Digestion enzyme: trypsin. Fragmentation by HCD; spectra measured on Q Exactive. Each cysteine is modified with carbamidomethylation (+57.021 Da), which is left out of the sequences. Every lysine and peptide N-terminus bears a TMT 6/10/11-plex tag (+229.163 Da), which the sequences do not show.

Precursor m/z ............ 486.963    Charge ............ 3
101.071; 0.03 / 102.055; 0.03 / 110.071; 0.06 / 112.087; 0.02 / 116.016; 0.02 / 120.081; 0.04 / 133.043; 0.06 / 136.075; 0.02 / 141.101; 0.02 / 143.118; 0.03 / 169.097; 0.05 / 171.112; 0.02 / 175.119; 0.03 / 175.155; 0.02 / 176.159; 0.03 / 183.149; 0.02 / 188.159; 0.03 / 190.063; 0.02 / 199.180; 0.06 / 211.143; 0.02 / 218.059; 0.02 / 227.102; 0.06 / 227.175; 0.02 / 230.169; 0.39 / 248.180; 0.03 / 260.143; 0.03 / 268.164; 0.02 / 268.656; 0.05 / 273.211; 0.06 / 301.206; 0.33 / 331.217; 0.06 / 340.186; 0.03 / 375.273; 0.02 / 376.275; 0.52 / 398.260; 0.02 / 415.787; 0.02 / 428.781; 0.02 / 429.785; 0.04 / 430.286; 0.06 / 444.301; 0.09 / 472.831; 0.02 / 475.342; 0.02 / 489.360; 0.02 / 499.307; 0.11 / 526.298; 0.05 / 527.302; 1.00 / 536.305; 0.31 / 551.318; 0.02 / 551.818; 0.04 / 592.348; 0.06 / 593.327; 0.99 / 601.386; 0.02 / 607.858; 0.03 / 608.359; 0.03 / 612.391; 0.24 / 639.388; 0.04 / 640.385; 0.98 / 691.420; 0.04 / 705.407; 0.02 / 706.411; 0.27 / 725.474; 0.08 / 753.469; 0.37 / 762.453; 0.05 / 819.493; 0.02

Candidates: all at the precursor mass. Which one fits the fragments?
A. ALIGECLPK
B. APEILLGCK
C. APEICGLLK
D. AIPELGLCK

The answer is B, APEILLGCK.

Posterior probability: 99%
Fragment matches: E immonium at 102.055 | C(cam) immonium at 133.043 | internal LG-28 at 143.118 | internal LG at 171.112 | internal GC-28 at 190.063 | internal IL-28 at 199.180 | internal GC at 218.059 | internal PE at 227.102 | internal IL at 227.175 | intact tag at 230.169 | y2-17^2+ at 260.143 | y2^2+ at 268.656 | a1 at 273.211 | b1 at 301.206 | internal PEI at 340.186 | y1 at 376.275 | b2 at 398.260 | a3 at 499.307 | b3 at 527.302 | y2 at 536.305 | y3 at 593.327 | a4 at 612.391 | b4 at 640.385 | y4 at 706.411 | a5 at 725.474 | b5 at 753.469 | y5 at 819.493